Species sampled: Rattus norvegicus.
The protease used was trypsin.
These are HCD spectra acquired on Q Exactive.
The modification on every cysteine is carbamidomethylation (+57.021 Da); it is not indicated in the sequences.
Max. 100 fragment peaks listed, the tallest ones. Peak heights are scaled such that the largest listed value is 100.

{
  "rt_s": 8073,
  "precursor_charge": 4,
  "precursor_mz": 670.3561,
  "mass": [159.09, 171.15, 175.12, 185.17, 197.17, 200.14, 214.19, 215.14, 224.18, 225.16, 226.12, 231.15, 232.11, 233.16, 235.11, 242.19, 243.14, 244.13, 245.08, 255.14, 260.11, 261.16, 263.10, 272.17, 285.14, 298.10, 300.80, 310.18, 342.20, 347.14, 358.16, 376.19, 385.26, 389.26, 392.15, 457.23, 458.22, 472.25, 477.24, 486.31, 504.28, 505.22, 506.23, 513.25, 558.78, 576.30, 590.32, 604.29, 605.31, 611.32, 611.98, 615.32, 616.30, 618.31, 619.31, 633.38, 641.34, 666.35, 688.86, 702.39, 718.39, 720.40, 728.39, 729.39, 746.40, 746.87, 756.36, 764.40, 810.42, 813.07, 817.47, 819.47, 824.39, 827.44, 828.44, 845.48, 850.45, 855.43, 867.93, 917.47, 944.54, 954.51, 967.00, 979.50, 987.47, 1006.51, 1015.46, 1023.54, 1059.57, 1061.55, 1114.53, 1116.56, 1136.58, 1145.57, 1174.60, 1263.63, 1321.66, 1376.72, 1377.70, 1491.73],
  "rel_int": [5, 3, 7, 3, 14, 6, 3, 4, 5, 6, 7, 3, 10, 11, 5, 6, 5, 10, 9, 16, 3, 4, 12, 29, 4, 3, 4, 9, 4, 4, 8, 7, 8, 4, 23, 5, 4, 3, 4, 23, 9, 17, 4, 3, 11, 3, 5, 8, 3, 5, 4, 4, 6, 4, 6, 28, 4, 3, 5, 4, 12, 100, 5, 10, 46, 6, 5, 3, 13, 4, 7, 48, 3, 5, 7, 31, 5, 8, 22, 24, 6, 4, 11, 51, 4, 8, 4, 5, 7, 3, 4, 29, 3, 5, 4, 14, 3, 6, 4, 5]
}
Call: KLFDELVVDKDLFHCVSFTIPR, firm, 99%
Modified residues: only the fixed ones
Precursor error: +0.6 ppm
Intensity explained: 78%
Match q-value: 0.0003
Stretches of unproven order: K1-L2, E5-L6
Labelled peaks:
175.12 y1
272.17 y2
385.26 y3
486.31 y4
633.38 y5
720.40 y6
819.47 y7
979.50 y8
1116.56 y9
558.78 y9 2+
1263.63 y10
1376.72 y11
688.86 y11 2+
1491.73 y12
810.42 y13 2+
867.93 y14 2+
917.47 y15 2+
611.98 y15 3+
967.00 y16 2+
1145.57 y19 2+
813.07 y20 3+
242.19 b2
389.26 b3
504.28 b4
746.40 b6
845.48 b7
944.54 b8
1059.57 b9
850.45 b14 2+
255.14 y2-NH3
702.39 y6-H2O
1136.58 y19-H2O 2+
224.18 b2-H2O
225.16 b2-NH3
244.13 b4-NH3 2+
615.32 b5-H2O
616.30 b5-NH3
728.39 b6-H2O
729.39 b6-NH3
828.44 b7-NH3
214.19 a2
215.14 int TI
232.11 int CV-CO
233.16 int LF-CO
235.11 int SF
243.14 int EL
245.08 int DE
260.11 int CV
261.16 int LF
263.10 int FD
285.14 int FH
298.10 int HC
342.20 int ELV
347.14 int CVS
358.16 int DEL
376.19 int LFD
392.15 int FDE
457.23 int DELV
458.22 int VDKD
513.25 int DLFH